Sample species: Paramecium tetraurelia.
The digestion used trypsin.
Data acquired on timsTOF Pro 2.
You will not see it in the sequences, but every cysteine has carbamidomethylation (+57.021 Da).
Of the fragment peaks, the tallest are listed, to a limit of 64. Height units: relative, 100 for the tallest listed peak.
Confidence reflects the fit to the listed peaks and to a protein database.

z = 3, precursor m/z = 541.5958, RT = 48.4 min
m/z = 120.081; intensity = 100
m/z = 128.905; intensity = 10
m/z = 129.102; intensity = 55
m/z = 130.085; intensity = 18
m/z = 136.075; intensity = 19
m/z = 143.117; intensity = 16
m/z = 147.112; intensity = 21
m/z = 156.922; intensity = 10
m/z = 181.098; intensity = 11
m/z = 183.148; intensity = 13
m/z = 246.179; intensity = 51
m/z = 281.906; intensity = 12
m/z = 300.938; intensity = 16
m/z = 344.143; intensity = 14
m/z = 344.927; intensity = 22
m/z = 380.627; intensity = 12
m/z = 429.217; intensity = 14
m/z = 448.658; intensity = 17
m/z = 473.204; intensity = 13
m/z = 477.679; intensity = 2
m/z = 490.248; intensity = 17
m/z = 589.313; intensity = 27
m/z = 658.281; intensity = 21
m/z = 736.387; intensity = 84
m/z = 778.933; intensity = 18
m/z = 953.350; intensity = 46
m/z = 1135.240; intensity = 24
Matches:
1) APLM[+15.9949]DNTQFVEDVK (prob. 0.99)
Calculated monoisotopic mass: 1621.7658 Da
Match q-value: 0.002
Measured neutral mass: 1621.766 Da
Order not fixed by the main ion series: A1-M4, D5-N6, T7-Q8, E11-D12
Annotated peaks:
147.112 → y(1) +K
246.179 → y(2) +V
490.248 → y(4) +ED
589.313 → y(5) +V
736.387 → y(6) +F
429.217 → b(4)
658.281 → b(6) +DN
129.102 → y(1)-H2O
130.085 → y(1)-NH3
344.143 → int VED
473.204 → int PLM[+15.9949]D
120.081 → F immonium